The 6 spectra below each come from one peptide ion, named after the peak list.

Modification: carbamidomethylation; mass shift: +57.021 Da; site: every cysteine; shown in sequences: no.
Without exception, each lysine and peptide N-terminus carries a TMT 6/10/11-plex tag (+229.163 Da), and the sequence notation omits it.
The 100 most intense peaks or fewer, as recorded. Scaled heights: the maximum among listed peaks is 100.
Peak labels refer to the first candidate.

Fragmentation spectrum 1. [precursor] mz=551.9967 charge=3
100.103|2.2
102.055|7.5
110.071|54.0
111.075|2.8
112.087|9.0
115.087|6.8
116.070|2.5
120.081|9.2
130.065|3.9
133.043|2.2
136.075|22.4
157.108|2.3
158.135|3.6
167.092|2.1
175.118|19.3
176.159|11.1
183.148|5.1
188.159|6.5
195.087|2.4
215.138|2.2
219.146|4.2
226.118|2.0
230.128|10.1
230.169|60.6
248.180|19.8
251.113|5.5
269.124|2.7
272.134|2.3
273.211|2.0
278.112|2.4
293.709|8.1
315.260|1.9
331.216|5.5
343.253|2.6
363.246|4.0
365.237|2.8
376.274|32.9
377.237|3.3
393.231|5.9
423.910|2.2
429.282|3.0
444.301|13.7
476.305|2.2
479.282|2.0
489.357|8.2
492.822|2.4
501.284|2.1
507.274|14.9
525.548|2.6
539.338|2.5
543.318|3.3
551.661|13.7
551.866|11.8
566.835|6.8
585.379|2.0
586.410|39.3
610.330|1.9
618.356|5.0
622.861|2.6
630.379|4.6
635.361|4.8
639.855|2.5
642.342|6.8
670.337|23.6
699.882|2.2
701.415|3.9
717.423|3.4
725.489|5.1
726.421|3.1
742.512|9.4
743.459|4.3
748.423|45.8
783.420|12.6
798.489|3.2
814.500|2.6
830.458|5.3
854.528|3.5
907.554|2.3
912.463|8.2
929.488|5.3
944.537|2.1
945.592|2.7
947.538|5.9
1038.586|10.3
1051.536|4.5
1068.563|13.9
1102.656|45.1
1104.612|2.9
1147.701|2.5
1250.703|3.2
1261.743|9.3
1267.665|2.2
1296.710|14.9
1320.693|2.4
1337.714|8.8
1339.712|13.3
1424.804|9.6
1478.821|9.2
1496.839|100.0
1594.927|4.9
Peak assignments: {"376.274": "y1", "489.357": "y2", "586.410": "y3", "293.709": "y3(2+)", "742.512": "y4", "492.822": "y6(2+)", "1147.701": "y7", "1261.743": "y8", "393.231": "b1", "507.274": "b2", "670.337": "b3", "783.420": "b4", "912.463": "b5", "1068.563": "b6", "639.855": "b8(2+)", "725.489": "y4-NH3", "363.246": "y4-NH3(2+)", "854.528": "y5-NH3", "622.861": "y8-NH3(2+)", "1051.536": "b6-NH3", "365.237": "a1", "479.282": "a2", "642.342": "a3", "102.055": "imm. E", "112.087": "imm. R-NH3", "136.075": "imm. Y", "230.169": "whole tag"}
Shortlist:
1) YNYLERPIK 99%

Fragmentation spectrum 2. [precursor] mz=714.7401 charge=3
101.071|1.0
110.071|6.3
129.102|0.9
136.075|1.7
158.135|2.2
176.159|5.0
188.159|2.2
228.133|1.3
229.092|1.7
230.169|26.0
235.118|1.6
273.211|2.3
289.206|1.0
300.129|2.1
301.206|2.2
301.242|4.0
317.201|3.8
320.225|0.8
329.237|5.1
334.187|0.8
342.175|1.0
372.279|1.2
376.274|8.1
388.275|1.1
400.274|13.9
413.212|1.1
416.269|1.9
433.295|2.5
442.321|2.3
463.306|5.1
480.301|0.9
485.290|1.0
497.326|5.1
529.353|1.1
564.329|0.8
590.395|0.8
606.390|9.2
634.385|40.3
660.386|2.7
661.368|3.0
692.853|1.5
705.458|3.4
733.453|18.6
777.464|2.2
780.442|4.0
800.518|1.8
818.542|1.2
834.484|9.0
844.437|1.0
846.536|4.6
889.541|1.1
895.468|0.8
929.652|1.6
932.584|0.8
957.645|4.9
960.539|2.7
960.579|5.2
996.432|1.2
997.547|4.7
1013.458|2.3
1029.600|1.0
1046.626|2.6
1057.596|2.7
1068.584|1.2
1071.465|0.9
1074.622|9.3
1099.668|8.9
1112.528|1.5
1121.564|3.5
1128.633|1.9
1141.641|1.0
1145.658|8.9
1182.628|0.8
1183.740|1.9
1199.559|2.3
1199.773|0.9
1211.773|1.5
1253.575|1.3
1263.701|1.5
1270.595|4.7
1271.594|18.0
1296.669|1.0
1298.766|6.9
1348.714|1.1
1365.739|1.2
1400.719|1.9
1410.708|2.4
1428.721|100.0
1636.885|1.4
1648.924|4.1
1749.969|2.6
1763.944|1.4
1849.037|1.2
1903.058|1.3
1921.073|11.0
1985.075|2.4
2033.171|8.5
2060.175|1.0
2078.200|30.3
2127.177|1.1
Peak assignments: {"376.274": "y1", "463.306": "y2", "777.464": "y5", "834.484": "y6", "997.547": "y7", "1068.584": "y8", "1182.628": "y9", "1296.669": "y10", "301.206": "b1", "400.274": "b2", "497.326": "b3", "634.385": "b4", "733.453": "b5", "846.536": "b6", "960.579": "b7", "1074.622": "b8", "1145.658": "b9", "1365.739": "b11", "660.386": "y4-H2O", "661.368": "y4-NH3", "1057.596": "b8-NH3", "1128.633": "b9-NH3", "564.329": "b9-H2O(2+)", "1348.714": "b11-NH3", "273.211": "a1", "372.279": "a2", "606.390": "a4", "705.458": "a5", "818.542": "a6", "932.584": "a7", "1046.626": "a8", "300.129": "int(NNA)", "334.187": "int(VPH)", "342.175": "int(INN)", "413.212": "int(INNA)", "101.071": "imm. Q", "110.071": "imm. H", "136.075": "imm. Y", "230.169": "whole tag"}
Shortlist:
1) AVPHVINNAYGVQSSK 99%

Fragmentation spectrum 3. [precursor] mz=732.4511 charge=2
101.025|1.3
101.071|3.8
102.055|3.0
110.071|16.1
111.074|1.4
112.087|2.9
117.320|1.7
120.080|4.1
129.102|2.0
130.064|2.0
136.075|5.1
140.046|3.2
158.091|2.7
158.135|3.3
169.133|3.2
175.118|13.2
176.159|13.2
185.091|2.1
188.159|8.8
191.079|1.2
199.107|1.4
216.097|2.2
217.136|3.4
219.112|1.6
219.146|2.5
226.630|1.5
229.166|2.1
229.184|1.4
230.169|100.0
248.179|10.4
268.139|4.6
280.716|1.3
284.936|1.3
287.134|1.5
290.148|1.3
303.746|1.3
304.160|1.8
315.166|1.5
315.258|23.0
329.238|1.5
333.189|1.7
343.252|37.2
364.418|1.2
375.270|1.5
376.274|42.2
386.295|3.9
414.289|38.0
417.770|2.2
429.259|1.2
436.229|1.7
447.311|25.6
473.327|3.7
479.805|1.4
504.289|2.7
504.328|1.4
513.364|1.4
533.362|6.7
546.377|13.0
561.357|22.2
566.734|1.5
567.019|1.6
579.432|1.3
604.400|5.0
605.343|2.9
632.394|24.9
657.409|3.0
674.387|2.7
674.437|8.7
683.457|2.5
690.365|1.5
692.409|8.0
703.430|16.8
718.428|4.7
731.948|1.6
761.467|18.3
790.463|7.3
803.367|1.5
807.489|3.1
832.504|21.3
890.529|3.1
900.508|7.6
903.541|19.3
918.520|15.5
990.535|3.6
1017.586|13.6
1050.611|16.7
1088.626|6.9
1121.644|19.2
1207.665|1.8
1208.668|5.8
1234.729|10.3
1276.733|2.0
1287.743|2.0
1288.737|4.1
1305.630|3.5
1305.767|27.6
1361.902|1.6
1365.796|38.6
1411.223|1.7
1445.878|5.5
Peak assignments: {"376.274": "y1", "447.311": "y2", "546.377": "y3", "674.437": "y4", "761.467": "y5", "832.504": "y6", "903.541": "y7", "1050.611": "y8", "1121.644": "y9", "343.252": "b1", "414.289": "b2", "561.357": "b3", "632.394": "b4", "703.430": "b5", "790.463": "b6", "918.520": "b7", "1017.586": "b8", "1088.626": "b9", "657.409": "y4-NH3", "900.508": "b7-H2O", "315.258": "a1", "386.295": "a2", "533.362": "a3", "604.400": "a4", "890.529": "a7", "216.097": "int(SQ)", "219.112": "int(AF)", "287.134": "int(ASQ)", "290.148": "int(AFA)", "315.166": "int(SQV)", "101.071": "imm. Q", "120.080": "imm. F", "230.169": "whole tag"}
Shortlist:
1) LAFAASQVAK 99%

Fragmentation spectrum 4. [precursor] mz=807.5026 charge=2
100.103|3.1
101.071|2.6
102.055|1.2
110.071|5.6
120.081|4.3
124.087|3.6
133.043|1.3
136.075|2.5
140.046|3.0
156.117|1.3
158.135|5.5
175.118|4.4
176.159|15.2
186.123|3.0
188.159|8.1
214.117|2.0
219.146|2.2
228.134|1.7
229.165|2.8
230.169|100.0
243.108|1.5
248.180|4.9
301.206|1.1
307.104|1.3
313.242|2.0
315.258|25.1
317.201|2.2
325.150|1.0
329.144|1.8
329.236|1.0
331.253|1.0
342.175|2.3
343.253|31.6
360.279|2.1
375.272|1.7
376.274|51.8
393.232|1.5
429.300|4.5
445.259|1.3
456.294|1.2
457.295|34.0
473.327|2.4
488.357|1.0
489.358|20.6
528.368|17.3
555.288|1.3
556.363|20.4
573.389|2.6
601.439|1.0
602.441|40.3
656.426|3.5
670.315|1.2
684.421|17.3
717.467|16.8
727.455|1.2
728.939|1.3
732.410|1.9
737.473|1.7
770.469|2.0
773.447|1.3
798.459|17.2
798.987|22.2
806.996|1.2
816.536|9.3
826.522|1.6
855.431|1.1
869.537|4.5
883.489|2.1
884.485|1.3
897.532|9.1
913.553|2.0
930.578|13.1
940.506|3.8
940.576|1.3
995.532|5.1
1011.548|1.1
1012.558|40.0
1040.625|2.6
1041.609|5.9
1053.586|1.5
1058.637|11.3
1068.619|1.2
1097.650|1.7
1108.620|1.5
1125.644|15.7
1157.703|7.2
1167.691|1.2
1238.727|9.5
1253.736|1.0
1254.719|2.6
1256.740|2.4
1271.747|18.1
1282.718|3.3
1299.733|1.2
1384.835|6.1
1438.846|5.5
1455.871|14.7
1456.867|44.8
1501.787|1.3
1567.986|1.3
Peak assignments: {"376.274": "y1", "489.358": "y2", "602.441": "y3", "717.467": "y4", "816.536": "y5", "930.578": "y6", "1058.637": "y7", "1157.703": "y8", "1271.747": "y9", "343.253": "b1", "457.295": "b2", "556.363": "b3", "684.421": "b4", "798.459": "b5", "897.532": "b6", "1012.558": "b7", "1125.644": "b8", "1238.727": "b9", "913.553": "y6-NH3", "1040.625": "y7-H2O", "1041.609": "y7-NH3", "1253.736": "y9-H2O", "1254.719": "y9-NH3", "995.532": "b7-NH3", "1108.620": "b8-NH3", "315.258": "a1", "429.300": "a2", "528.368": "a3", "656.426": "a4", "770.469": "a5", "869.537": "a6", "1097.650": "a8", "798.987": "parent-NH3(2+)", "186.123": "int(NV-CO)", "214.117": "int(NV)", "228.134": "int(VQ)", "243.108": "int(QN)", "329.144": "int(NVD)", "342.175": "int(NVQ)", "101.071": "imm. Q", "230.169": "whole tag"}
Shortlist:
1) INVQNVDLLK 99%

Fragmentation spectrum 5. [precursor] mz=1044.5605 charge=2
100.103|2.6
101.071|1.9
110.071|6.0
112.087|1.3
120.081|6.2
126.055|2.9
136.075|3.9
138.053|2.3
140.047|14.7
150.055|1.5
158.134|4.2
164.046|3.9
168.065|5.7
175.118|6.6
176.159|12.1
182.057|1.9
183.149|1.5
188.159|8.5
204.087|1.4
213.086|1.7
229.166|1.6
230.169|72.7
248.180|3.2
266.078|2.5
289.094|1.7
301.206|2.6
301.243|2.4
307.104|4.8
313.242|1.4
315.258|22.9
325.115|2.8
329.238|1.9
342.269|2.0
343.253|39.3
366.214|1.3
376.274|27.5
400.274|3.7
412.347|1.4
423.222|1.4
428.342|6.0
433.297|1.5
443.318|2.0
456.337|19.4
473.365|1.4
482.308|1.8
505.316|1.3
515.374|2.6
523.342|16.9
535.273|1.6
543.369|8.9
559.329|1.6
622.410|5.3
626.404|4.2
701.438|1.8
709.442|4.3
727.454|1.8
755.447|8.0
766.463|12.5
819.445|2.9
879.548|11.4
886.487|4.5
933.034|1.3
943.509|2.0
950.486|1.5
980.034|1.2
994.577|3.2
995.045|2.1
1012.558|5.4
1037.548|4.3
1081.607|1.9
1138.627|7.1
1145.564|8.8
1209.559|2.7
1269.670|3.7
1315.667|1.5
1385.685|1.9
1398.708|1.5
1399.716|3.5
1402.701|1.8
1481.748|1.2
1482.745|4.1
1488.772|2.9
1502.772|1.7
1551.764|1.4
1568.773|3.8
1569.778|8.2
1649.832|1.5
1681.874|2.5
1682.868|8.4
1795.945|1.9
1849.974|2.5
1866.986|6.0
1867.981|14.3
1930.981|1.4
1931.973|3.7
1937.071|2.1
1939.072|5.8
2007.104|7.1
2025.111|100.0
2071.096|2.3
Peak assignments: {"376.274": "y1", "523.342": "y2", "622.410": "y3", "709.442": "y4", "766.463": "y5", "879.548": "y6", "994.577": "y7", "1081.607": "y8", "1138.627": "y9", "1269.670": "y10", "1398.708": "y11", "343.253": "b1", "456.337": "b2", "543.369": "b3", "819.445": "b5", "950.486": "b6", "1209.559": "b9", "1481.748": "y12-CH4SO", "1568.773": "y13-CH4SO", "626.404": "b4-CH4SO", "755.447": "b5-CH4SO", "886.487": "b6-CH4SO", "943.509": "b7-CH4SO", "1145.564": "b9-CH4SO", "1315.667": "b11-CH4SO", "1402.701": "b12-CH4SO", "315.258": "a1", "428.342": "a2", "515.374": "a3", "1012.558": "parent-CH4SO(2+)", "120.081": "imm. F", "230.169": "whole tag"}
Shortlist:
1) IISM(+15.99)EMGSDIGSVFK 99%

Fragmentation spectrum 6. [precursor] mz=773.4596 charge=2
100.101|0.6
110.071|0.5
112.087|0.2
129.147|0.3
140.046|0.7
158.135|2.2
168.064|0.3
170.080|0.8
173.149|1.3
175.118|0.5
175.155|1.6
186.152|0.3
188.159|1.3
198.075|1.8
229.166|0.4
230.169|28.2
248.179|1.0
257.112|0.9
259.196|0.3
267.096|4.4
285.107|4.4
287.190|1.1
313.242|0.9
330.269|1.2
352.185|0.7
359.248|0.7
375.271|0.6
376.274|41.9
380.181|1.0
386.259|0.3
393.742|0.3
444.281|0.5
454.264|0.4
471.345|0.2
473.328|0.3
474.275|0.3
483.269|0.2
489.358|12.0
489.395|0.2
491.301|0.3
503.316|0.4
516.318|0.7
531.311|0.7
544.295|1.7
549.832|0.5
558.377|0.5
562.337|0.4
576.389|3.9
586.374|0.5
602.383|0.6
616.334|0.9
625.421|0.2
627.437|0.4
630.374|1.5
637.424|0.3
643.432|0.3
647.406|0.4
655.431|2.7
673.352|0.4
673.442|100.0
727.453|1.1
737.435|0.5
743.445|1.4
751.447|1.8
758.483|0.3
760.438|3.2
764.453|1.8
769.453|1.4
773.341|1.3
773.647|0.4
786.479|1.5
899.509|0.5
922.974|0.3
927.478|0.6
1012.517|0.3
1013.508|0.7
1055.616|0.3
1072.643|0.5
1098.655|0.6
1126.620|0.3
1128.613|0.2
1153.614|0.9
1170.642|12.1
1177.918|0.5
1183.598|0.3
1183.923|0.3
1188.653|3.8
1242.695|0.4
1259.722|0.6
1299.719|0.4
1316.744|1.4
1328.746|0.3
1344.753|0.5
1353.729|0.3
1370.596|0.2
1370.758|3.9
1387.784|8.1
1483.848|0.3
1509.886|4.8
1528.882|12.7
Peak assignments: {"376.274": "y1", "491.301": "y2", "562.337": "y3", "760.438": "y5", "1259.722": "y9", "287.190": "b1", "531.311": "b3", "630.374": "b4", "786.479": "b5", "393.742": "b5(2+)", "1055.616": "b8", "1170.642": "b9", "359.248": "y1-NH3", "474.275": "y2-NH3", "899.509": "y6-NH3", "1242.695": "y9-NH3", "769.453": "b5-NH3", "1153.614": "b9-NH3", "259.196": "a1", "503.316": "a3", "602.383": "a4", "758.483": "a5", "764.453": "parent-H2O(2+)", "112.087": "imm. R-NH3", "230.169": "whole tag"}
Shortlist:
1) GPFVRPTADK 90%

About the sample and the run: Species: Nematostella vectensis. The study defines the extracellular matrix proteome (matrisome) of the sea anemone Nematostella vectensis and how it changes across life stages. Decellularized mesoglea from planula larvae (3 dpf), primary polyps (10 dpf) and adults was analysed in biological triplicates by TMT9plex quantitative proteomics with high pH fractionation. enzyme=trypsin. For these measurements the instrument was Q Exactive.